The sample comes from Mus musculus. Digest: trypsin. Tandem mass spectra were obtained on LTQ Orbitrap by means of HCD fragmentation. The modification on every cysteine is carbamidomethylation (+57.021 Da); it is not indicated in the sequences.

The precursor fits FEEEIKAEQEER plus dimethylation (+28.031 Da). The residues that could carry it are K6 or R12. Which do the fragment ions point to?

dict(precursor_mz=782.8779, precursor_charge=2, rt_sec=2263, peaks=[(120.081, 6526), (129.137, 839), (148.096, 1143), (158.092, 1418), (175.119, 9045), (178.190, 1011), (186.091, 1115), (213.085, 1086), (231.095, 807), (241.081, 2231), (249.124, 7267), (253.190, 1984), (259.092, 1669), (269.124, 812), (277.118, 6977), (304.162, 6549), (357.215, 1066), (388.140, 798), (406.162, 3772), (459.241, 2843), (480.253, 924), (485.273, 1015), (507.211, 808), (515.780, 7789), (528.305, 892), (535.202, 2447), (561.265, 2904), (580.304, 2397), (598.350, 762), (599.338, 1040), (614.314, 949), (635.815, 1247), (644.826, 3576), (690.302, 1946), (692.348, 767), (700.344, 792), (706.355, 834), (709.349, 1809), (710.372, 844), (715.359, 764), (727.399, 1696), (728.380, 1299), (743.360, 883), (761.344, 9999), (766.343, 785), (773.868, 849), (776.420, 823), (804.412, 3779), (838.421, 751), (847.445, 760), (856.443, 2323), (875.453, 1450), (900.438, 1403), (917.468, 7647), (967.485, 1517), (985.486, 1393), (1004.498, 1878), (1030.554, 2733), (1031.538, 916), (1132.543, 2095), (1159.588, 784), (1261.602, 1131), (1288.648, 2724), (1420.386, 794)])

The peptide is FEEEIK(me2)AEQEER; the site is K6. y1 at 175.119, y2 at 304.162 and y6 at 761.344 will fit K6 but will not fit R12.

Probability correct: 90%
Explained peaks:
175.119  y1
304.162  y2
561.265  y4
690.302  y5
761.344  y6
917.468  y7
459.241  y7(2+)
1030.554  y8
515.780  y8(2+)
1159.588  y9
580.304  y9(2+)
1288.648  y10
644.826  y10(2+)
709.349  y11(2+)
277.118  b2
406.162  b3
535.202  b4
804.412  b6
875.453  b7
1004.498  b8
1132.543  b9
1261.602  b10
158.092  y1-NH3
900.438  y7-NH3
635.815  y10-H2O(2+)
700.344  y11-H2O(2+)
249.124  a2
507.211  a4
776.420  a6
773.868  prec-H2O(2+)
241.081  internal EE-H2O
259.092  internal EE
357.215  internal K(me2)AE
485.273  internal K(me2)AEQ
528.305  internal EEIK(me2)
120.081  imm. F